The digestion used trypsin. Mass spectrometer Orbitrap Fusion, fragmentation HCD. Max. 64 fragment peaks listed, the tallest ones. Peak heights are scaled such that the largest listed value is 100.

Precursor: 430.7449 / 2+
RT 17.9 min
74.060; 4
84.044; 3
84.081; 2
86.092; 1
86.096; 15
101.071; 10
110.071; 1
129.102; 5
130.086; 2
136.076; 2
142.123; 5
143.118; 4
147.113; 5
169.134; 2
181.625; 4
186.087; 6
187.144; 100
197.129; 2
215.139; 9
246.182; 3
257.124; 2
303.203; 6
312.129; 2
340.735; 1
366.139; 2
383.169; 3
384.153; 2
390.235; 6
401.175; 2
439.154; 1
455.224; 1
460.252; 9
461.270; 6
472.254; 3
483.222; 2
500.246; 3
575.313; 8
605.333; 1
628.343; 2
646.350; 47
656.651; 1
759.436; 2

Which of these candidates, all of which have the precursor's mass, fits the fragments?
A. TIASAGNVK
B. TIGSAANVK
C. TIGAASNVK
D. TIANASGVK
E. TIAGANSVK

Answer: D, TIANASGVK. Matched b and y ions per candidate: 6 for A, 5 for B, 5 for C, 9 for D and 6 for E.

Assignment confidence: 99%
Peak labels: 74.060: a1; 84.081: immonium K-17; 86.096: immonium L/I; 129.102: y1-18; 130.086: y1-17; 147.113: y1; 186.087: int AN; 187.144: a2; 197.129: b2-18; 215.139: b2; 246.182: y2; 257.124: int ANA; 303.203: y3; 390.235: y4; 461.270: y5; 575.313: y6; 628.343: y7-18; 646.350: y7; 759.436: y8